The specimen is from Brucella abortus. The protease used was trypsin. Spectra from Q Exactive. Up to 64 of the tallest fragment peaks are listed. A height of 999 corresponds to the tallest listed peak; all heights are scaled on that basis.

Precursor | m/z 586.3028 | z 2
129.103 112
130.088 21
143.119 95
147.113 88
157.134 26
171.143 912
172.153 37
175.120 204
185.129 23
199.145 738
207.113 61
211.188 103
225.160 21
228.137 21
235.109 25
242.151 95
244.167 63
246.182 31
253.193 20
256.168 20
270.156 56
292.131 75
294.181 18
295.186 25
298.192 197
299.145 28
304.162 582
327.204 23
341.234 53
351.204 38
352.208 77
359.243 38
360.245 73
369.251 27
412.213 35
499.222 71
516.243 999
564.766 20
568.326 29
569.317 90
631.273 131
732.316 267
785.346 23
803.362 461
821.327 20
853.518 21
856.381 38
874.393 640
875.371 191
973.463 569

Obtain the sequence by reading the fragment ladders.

Given a precursor m/z of 586.3028 and a charge of 2+, the neutral mass equals 1170.591 Da.

y series, read from the C-terminus, beginning at water plus a proton (19.018):
y1 175.120: +156.102 = R
y2 304.162: +129.042 = E
y4 516.243: +212.081 = a gap (could be D + P, in either order)
y5 631.273: +115.030 = D
y6 732.316: +101.043 = T
y7 803.362: +71.046 = A
y8 874.393: +71.031 = A
y9 973.463: +99.070 = V
From the last y ion to the intact peptide (MH+): 198.14 = a mass that would fit V + V

b series, N-terminal residue first, counted from a proton (1.007):
b2 199.145: +198.138 = a mass that would fit V + V
b4 369.251: +170.106 = a gap (could be A + V, or G + L/I, in either order)

Combined: [198.138]VAATD[212.081]ER. These steps give only the mass of each gap.

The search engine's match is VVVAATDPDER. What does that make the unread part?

198.138: VV, 198.137 by calculation
212.081: PD, 212.080 by calculation
Calculated mass 1170.588 Da; observed 1170.591 Da.

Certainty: 99%
Annotated peaks: {"y1": 175.120, "y2": 304.162, "y4": 516.243, "y5": 631.273, "y6": 732.316, "y7": 803.362, "y8": 874.393, "y9": 973.463, "b2": 199.145, "b4": 369.251, "y4-NH3": 499.222, "y7-H2O": 785.346, "y8-H2O": 856.381, "int VAA": 242.151}